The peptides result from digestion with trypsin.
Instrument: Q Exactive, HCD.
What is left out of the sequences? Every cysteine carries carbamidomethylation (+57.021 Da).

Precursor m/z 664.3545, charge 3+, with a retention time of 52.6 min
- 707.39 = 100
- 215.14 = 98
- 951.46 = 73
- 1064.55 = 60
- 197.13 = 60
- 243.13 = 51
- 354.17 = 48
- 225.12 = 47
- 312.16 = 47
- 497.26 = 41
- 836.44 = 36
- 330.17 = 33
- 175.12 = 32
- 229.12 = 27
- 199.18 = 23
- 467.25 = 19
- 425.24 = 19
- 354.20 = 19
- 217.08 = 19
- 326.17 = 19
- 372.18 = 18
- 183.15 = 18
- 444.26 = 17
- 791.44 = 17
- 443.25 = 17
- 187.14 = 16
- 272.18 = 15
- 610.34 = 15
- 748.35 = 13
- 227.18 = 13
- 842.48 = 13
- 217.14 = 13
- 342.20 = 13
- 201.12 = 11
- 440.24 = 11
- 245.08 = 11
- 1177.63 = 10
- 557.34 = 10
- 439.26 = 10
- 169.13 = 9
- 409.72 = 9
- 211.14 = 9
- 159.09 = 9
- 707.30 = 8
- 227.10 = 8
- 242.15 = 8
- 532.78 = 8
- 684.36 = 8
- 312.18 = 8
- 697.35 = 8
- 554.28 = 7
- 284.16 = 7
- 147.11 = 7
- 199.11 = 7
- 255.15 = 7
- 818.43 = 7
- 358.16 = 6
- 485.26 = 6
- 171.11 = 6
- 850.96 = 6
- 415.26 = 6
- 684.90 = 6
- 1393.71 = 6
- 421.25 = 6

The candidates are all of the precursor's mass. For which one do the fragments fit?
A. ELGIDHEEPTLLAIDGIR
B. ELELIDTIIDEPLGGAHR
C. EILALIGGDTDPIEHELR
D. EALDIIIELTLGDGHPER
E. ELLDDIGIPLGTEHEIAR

Choice B, ELELIDTIIDEPLGGAHR.

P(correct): 99%
Peak identities: int LG at 171.11 | y1+ at 175.12 | int PL-CO at 183.15 | int EP-CO at 199.11 | int LI-CO at 199.18 | int ID-CO at 201.12 | int PL at 211.14 | a2+ at 215.14 | int DT at 217.08 | b2-H2O+ at 225.12 | int EP at 227.10 | int LI at 227.18 | int ID at 229.12 | b2+ at 243.13 | int DE at 245.08 | int IDT-H2O at 312.16 | y2+ at 312.18 | int IDT at 330.17 | int LID at 342.20 | b3-H2O+ at 354.17 | y7++ at 354.20 | int IDE at 358.16 | b3+ at 372.18 | y8-H2O++ at 409.72 | y4+ at 440.24 | int LIDT at 443.25 | b4-H2O+ at 467.25 | b4+ at 485.26 | y5+ at 497.26 | y10++ at 532.78 | y6+ at 610.34 | y13++ at 697.35 | y7+ at 707.39 | y8-H2O+ at 818.43 | y8+ at 836.44 | y9+ at 951.46 | y10+ at 1064.55 | y11+ at 1177.63 | y13+ at 1393.71